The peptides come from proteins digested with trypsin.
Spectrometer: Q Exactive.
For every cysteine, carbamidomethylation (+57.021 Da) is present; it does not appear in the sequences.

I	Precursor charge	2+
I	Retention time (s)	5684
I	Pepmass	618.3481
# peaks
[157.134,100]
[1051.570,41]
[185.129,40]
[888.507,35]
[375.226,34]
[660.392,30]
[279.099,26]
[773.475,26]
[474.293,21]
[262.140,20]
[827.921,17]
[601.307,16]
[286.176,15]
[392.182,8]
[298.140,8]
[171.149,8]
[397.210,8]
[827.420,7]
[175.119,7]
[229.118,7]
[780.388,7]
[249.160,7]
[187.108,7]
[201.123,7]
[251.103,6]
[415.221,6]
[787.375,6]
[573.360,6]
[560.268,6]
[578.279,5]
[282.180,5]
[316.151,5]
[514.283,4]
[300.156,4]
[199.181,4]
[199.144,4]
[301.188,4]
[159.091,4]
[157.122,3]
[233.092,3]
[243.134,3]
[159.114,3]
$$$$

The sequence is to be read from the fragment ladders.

The precursor ion at m/z 618.3481 carries charge 2+, so its neutral mass is 1234.682 Da.

Here is the y series, read from the C-terminus and starting from water plus a proton (19.018):
y2 262.140: +243.122 = maybe D + K, or R + S; order not shown
y3 375.226: +113.086 = L/I
y4 474.293: +99.067 = V
y5 573.360: +99.067 = V
y6 660.392: +87.032 = S
y7 773.475: +113.083 = L/I
y8 888.507: +115.032 = D
y9 1051.570: +163.063 = Y
From the last y ion up to MH+: 184.12 = maybe A + L/I; order not shown

The steps fix [gap 184.12]YDLSVVL[gap 243.122], where a mass stands for residues that they leave open. L is written for L/I.

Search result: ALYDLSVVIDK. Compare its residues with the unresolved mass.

184.12 Da is AL, whose residues add up to 184.121.
243.122 Da is DK, whose residues add up to 243.122.
Calculated mass 1234.681 Da; observed 1234.682 Da.

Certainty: 0.99
Fragment matches: 157.134 is a2 | 1051.570 is y9 | 185.129 is b2 | 888.507 is y8 | 375.226 is y3 | 660.392 is y6 | 279.099 is internal YD | 773.475 is y7 | 474.293 is y4 | 262.140 is y2 | 286.176 is internal SVV | 392.182 is internal LYD | 298.140 is internal DLS-H2O | 171.149 is internal VV-CO | 229.118 is internal DL | 187.108 is internal SV | 201.123 is internal LS | 251.103 is internal YD-CO | 415.221 is internal DLSV | 573.360 is y5 | 316.151 is internal DLS | 199.144 is internal VV | 159.114 is internal SV-CO